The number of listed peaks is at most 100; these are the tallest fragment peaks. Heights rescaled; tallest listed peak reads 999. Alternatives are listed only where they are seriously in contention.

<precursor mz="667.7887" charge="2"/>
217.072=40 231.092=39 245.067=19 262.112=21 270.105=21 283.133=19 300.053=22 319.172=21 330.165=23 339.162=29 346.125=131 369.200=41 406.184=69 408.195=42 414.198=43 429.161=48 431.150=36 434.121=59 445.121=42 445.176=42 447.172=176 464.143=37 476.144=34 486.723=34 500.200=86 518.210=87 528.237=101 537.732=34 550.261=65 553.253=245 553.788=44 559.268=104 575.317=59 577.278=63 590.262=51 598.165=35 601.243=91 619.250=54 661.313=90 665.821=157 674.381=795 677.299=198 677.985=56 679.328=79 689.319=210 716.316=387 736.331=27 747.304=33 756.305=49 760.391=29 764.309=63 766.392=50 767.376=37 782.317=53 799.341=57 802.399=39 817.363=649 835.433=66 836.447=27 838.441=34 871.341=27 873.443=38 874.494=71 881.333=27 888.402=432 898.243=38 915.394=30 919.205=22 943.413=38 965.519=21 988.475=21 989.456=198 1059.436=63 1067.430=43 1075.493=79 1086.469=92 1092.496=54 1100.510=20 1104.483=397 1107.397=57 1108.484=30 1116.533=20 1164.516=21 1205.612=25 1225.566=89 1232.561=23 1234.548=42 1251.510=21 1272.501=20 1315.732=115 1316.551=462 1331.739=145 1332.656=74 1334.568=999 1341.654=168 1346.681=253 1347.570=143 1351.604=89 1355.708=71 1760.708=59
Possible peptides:
- TEDTATYFC[Carbamidomethyl]AR	99%
Modifications: carbamidomethylation on C9
Elemental formula: C56H83N15O21S
Theoretical neutral mass: 1333.5609 Da
Precursor error: +1.5 ppm
Share of listed intensity explained: 43%
Bond coverage: 7 of 10
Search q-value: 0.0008
Residues the ladder does not order: T1-E2, C9-R11
Assigned peaks:
* 1334.568 = precursor+
* 817.363 = y_6+
* 888.402 = y_7+
* 1104.483 = y_9+
* 716.316 = y_5+
* 553.253 = y_4+
* 989.456 = y_8+
* 447.172 = b_4+
* 346.125 = b_3+
* 1086.469 = y_9-H2O+
* 601.243 = b_6-H2O+
* 518.210 = b_5+
* 500.200 = b_5-H2O+
* 406.184 = y_3+
* 764.309 = b_7-H2O+
* 799.341 = y_6-H2O+
* 619.250 = b_6+
* 782.317 = b_7+
* 429.161 = b_4-H2O+
* 486.723 = y_8-NH3++

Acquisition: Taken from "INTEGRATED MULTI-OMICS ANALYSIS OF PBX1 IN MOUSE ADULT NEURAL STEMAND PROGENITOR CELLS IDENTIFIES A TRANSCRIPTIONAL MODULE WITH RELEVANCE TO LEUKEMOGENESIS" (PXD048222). This one is from Mus musculus. The proteins had been digested by trypsin. Acquired on timsTOF Pro 2. The peak lists were processed by MaxQuant, which moves fragments of known charge to their 1+ m/z.